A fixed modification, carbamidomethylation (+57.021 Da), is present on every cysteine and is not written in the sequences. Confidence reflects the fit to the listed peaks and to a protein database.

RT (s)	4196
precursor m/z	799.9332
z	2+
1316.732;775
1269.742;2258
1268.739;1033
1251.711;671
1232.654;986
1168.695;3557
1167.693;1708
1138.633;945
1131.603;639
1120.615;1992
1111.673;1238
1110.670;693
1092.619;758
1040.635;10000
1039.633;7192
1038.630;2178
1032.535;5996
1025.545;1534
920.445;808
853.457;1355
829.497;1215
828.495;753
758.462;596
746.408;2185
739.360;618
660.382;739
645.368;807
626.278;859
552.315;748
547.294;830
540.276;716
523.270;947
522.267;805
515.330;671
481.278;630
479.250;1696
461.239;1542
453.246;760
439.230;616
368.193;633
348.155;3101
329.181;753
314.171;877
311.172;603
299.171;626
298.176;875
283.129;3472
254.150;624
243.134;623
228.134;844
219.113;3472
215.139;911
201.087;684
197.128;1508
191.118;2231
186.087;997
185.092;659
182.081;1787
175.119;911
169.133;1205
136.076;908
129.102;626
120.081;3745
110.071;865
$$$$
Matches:
1. FAELLAAHPGLPVTY (0.99)
Modified residues: none
Theoretical neutral mass: 1597.8504 Da
Share of listed intensity explained: 36%
Bonds covered: 8 of 14
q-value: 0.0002
Observed mass: 1597.852 Da
Termini: one end was not made by the enzyme
Residues the ladder does not order: F1-A2, A6-H8, P9-L11, P12-V13
Peak assignments:
m/z 120.081: Imm-F
m/z 219.113: b2
m/z 283.129: y2
m/z 348.155: b3
m/z 191.118: a2
m/z 746.408: y7
m/z 1120.615: b11
m/z 182.081: y1
m/z 479.250: y4
m/z 461.239: b4
m/z 1025.545: y10
m/z 853.457: b8
m/z 1138.633: y11
m/z 136.076: Imm-Y
m/z 314.171: internal AEL
m/z 298.176: internal PVT
m/z 110.071: Imm-H
m/z 1316.732: b13
m/z 1092.619: a11
m/z 1251.711: y12

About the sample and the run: Proteins were proteolysed with trypsin. MS2 spectra: HCD, acquired on Orbitrap Exploris 480.